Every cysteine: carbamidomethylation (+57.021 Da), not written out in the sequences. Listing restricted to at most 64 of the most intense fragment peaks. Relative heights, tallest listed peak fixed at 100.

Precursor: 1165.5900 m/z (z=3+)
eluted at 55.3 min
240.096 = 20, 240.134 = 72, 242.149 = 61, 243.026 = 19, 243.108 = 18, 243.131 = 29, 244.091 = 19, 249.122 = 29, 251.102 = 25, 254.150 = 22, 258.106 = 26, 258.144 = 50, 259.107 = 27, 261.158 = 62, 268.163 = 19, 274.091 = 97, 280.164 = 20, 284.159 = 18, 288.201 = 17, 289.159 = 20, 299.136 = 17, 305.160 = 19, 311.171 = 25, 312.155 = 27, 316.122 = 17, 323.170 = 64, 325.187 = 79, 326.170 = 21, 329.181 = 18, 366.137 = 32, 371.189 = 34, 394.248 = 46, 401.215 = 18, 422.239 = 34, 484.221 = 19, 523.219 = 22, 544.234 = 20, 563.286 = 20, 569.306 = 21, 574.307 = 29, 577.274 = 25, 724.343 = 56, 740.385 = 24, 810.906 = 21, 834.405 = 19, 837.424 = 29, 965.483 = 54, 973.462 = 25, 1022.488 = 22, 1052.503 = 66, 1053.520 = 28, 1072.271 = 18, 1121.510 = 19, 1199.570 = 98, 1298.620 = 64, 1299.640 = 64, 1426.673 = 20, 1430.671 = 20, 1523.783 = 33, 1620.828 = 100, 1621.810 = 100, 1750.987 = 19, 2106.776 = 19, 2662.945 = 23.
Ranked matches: {"LGSLQELFLDSNNISELPPQVFSQLFCLER as its M+1 isotope": "75%", "LGSLQELFLDSNN[Deamidated]ISELPPQVFSQLFCLER": "5%", "LGSLQELFLDSN[Deamidated]NISELPPQVFSQLFCLER": "5%"}
Source protein: Carboxypeptidase N subunit 2 (CPN2, P22792); Protein positions: 216-245; Taxon: Homo sapiens
Peak assignments, assuming the first: 240.13 is b3-H2O; 258.14 is b3; 311.17 is int SLQ-H2O; 316.12 is int SNN; 323.17 is int PPQ; 325.19 is int PQV; 329.18 is int SLQ; 371.19 is int LQE; 422.24 is int PPQV; 569.31 is int PPQVF; 577.27 is y4; 724.34 is y5; 810.91 is y13++; 837.42 is y6; 965.48 is y7; 1052.50 is y8; 1199.57 is y9; 1299.64 is b12-H2O; 1523.78 is y12; 1620.83 is y13

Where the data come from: The biological material was derived from Homo sapiens. Experimental condition: material: urinary exosomes. The protease here was trypsin. Fragmentation used: HCD.